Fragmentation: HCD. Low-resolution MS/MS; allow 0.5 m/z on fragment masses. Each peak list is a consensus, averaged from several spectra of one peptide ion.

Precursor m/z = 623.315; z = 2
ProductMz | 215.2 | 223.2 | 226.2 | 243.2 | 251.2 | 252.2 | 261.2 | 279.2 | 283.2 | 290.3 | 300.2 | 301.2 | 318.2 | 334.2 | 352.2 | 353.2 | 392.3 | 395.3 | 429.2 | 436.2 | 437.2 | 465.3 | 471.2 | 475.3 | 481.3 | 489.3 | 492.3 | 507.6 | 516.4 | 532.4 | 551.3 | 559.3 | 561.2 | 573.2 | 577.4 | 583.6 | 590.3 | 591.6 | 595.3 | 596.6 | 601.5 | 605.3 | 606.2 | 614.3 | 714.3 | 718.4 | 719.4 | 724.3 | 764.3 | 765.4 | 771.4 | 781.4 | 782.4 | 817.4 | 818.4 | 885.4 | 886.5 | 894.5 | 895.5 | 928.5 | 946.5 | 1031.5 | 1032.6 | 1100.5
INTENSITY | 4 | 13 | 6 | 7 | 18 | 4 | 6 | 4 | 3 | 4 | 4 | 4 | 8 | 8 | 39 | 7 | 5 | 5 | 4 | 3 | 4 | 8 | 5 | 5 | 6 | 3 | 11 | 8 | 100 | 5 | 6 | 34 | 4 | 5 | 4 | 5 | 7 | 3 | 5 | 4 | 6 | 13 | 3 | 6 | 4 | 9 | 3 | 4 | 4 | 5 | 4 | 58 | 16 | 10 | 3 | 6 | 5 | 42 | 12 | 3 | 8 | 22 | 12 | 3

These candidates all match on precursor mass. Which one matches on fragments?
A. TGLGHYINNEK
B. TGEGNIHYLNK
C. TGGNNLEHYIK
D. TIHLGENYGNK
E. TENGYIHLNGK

D.

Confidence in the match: 0.99
Peak identities:
m/z 261.2: y2+
m/z 318.2: y3+
m/z 481.3: y4+
m/z 595.3: y5+
m/z 724.3: y6+
m/z 781.4: y7+
m/z 894.5: y8+
m/z 1031.5: y9+
m/z 516.4: y9++
m/z 215.2: b2+
m/z 352.2: b3+
m/z 465.3: b4+
m/z 765.4: b7+
m/z 928.5: b8+
m/z 243.2: y2-H2O+
m/z 300.2: y3-H2O+
m/z 301.2: y3-NH3+
m/z 764.3: y7-NH3+
m/z 334.2: b3-H2O+
m/z 614.3: precursor-H2O++
m/z 353.2: b3+ M+1
m/z 782.4: y7+ M+1
m/z 895.5: y8+ M+1
m/z 1032.6: y9+ M+1